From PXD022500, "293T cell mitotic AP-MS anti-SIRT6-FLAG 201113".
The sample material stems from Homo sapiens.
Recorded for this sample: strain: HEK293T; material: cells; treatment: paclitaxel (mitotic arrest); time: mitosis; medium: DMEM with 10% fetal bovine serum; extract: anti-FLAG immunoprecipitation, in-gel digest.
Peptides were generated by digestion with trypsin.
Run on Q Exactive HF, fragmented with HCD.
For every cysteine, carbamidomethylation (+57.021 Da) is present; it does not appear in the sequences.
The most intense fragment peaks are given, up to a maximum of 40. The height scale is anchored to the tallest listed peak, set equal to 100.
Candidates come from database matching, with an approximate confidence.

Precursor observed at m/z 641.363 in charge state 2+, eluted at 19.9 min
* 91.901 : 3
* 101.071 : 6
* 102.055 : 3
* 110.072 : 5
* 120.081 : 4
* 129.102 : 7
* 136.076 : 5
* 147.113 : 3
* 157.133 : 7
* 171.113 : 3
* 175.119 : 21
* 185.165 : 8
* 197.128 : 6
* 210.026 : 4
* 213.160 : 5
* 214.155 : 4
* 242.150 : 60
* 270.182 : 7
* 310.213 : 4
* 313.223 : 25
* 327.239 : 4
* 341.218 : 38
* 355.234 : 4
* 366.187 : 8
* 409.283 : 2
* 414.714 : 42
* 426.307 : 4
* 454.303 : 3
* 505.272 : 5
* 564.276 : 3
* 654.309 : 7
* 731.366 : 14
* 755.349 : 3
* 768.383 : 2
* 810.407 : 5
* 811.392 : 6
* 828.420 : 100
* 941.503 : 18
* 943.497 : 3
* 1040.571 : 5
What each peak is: a2 at 101.071, imm. E at 102.055, internal-GL at 171.113, y1 at 175.119, internal-LV-CO at 185.165, internal-LV at 213.160, a3 at 214.155, b3 at 242.150, internal-GLV at 270.182, internal-VIP at 310.213, a4 at 313.223, b4 at 341.218, y6²⁺ at 366.187, y7²⁺ at 414.714, a5 at 426.307, b5 at 454.303, y4 at 505.272, internal-PPEKSD at 654.309, y6 at 731.366, y7-H2O at 810.407, y7-NH3 at 811.392, y7 at 828.420, y8 at 941.503, y9 at 1040.571
Assignment: AGLVIPPEKSDR
How sure: 0.99
Modifications: none
Chemical formula: C56H96N16O18
Calculated mass: 1280.7089 Da
Bond coverage: 6 of 11
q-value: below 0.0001
Measured neutral mass: 1280.711 Da
Order not shown by the fragments: A1-L3, P7-E8, K9-D11